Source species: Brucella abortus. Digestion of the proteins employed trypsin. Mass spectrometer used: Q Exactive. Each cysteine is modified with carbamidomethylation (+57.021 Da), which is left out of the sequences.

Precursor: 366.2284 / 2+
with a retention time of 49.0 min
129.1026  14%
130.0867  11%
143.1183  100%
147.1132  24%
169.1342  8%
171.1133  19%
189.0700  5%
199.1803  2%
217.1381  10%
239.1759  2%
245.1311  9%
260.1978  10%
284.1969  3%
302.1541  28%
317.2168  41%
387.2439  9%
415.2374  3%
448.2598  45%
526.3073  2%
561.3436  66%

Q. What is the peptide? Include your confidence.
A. {"GLLMGLK": 0.99}

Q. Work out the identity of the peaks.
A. y1 = 147.1132, y2 = 260.1978, y3 = 317.2168, y4 = 448.2598, y5 = 561.3436, b2 = 171.1133, b3 = 284.1969, b4 = 415.2374, y1-H2O = 129.1026, y1-NH3 = 130.0867, a2 = 143.1183, a4 = 387.2439, MG internal = 189.0700, LM-CO internal = 217.1381, LM internal = 245.1311, LMG internal = 302.1541

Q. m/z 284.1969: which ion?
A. m/z 284.1969 is b3: the first 3 residues (GLL), charge 1+.

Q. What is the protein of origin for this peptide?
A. Acetylornithine aminotransferase (argD, Q57F57), residues 333 to 339.